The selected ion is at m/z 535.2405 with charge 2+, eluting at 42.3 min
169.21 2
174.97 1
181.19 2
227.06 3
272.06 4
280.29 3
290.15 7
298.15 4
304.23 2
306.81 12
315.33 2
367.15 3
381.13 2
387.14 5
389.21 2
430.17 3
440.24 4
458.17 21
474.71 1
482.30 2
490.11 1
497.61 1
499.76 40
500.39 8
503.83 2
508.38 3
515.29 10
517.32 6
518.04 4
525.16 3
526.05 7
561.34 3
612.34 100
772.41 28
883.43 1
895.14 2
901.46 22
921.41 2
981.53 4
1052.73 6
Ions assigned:
280.29: b3-H2O+
298.15: b3+
304.23: y2+
306.81: y5++
430.17: a4+
440.24: b4-H2O+
458.17: b4+
499.76: y8++
515.29: y4+
612.34: y5+
772.41: y6+
883.43: y7-H2O+
901.46: y7+
981.53: y8-NH3+
Likeliest peptide: APEC(+57.02)PPNER [99%]
PTMs: carbamidomethylation on C4
Chemical formula: C43H68N14O16S
Calculated mass: 1068.4658 Da
Mass error: +0.6 ppm
Explained intensity: 75%
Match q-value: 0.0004
Species: Trichonephila clavipes
Precursor neutral mass: 1068.466 Da

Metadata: Sample species: Trichonephila clavipes. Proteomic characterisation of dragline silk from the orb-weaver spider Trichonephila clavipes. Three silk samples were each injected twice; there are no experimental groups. The peptides come from proteins digested with trypsin. Measured on LTQ Orbitrap. Fragment masses are of low resolution, good to about 0.5 m/z.